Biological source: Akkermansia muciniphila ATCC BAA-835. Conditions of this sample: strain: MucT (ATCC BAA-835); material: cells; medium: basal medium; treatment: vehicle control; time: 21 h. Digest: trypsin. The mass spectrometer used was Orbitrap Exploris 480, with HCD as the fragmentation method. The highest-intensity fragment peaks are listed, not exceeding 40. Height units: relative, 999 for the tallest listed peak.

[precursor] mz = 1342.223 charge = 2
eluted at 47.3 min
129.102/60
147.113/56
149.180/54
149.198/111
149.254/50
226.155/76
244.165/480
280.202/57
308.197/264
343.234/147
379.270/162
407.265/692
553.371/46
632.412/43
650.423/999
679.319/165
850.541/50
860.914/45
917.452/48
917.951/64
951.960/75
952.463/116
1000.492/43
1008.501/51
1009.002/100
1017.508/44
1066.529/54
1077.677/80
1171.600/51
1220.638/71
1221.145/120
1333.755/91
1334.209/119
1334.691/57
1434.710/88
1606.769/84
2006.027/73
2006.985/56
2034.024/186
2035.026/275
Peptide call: YRFPDINGMNLLGDNISLPPIVPK, 0.90
Elemental formula: C123H195N31O34S | Calculated monoisotopic mass: 2682.4203 Da | Share of listed intensity explained: 83% | Protein match: Uncharacterized protein (Amuc_1219, B2URF9)
Ions assigned: 147.11 is y1 | 244.17 is y2 | 343.23 is y3 | 553.37 is y5 | 650.42 is y6 | 850.54 is y8 | 1077.68 is y10 | 679.32 is b5 | 1434.71 is b12 | 1606.77 is b14 | 860.91 is b15++ | 917.45 is b16++ | 2034.02 is b18 | 1017.51 is b18++ | 1220.64 is b22++ | 129.10 is y1-H2O | 226.16 is y2-H2O | 951.96 is b17-H2O++ | 952.46 is b17-NH3++ | 1008.50 is b18-H2O++ | 1009.00 is b18-NH3++ | 2006.03 is a18 | 308.20 is LPP internal | 407.27 is PPIV internal | 917.95 is b16++ isotope | 1221.15 is b22++ isotope | 2035.03 is b18 isotope